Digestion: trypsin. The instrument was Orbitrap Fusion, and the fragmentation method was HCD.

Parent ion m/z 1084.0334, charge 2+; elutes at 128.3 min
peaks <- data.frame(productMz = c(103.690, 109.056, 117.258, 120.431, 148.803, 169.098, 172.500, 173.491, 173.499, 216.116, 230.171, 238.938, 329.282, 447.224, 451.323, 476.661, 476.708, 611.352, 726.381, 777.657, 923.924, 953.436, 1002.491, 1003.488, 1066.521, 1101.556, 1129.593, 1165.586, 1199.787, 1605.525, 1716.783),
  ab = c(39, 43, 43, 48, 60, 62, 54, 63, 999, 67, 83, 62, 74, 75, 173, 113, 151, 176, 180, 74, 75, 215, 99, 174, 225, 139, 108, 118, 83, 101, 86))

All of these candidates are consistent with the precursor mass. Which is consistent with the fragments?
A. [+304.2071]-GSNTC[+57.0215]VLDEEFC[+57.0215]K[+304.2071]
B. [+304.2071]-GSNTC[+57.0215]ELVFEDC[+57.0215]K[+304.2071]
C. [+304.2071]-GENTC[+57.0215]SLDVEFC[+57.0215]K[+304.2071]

B, which is [+304.2071]-GSNTC[+57.0215]ELVFEDC[+57.0215]K[+304.2071].

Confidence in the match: almost certain
Peak identities: 451.32 -> y1 +K[+304.2071]; 611.35 -> y2 +C[+57.0215]; 726.38 -> y3 +D; 1002.49 -> y5 +FE; 1101.56 -> y6 +V; 953.44 -> b6; 1066.52 -> b7 +L; 1165.59 -> b8 +V